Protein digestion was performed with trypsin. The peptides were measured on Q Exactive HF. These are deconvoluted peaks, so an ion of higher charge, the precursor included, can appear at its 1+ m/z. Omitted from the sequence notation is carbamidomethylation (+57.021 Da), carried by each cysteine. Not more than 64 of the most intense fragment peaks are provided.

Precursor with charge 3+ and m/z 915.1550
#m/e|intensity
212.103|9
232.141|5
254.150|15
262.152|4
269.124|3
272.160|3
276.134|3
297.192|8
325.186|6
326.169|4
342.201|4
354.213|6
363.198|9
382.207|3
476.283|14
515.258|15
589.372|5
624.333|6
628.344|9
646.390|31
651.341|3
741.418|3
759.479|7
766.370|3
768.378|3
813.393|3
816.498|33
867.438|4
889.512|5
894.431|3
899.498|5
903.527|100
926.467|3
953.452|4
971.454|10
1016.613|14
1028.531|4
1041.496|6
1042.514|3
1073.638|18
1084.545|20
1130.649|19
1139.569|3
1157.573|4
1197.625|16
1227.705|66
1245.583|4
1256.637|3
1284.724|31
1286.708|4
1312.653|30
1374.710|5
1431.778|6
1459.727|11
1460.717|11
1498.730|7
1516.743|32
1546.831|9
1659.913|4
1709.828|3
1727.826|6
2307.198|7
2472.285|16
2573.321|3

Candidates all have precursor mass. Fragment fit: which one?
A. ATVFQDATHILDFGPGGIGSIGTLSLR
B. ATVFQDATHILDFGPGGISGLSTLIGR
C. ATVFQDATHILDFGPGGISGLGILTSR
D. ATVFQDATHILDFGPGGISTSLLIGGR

C - ATVFQDATHILDFGPGGISGLGILTSR. b and y ions that find a matching peak: 21 for A, 23 for B, 25 for C and 21 for D.

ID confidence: 0.99
Peak annotations: 262.152 -> y2 | 363.198 -> y3 | 476.283 -> y4 | 589.372 -> y5 | 646.390 -> y6 | 759.479 -> y7 | 816.498 -> y8 | 903.527 -> y9 | 1016.613 -> y10 | 1073.638 -> y11 | 1130.649 -> y12 | 1227.705 -> y13 | 1284.724 -> y14 | 1431.778 -> y15 | 1546.831 -> y16 | 1659.913 -> y17 | 2472.285 -> y24 | 272.160 -> b3 | 971.454 -> b9 | 1084.545 -> b10 | 1197.625 -> b11 | 1312.653 -> b12 | 1459.727 -> b13 | 1516.743 -> b14 | 1727.826 -> b17 | 2307.198 -> y23-18 | 254.150 -> b3-18 | 953.452 -> b9-18 | 1498.730 -> b14-18 | 1709.828 -> b17-18 | 212.103 -> int GPG | 269.124 -> int GPGG | 276.134 -> int FQ | 325.186 -> int PGGI | 342.201 -> int ILD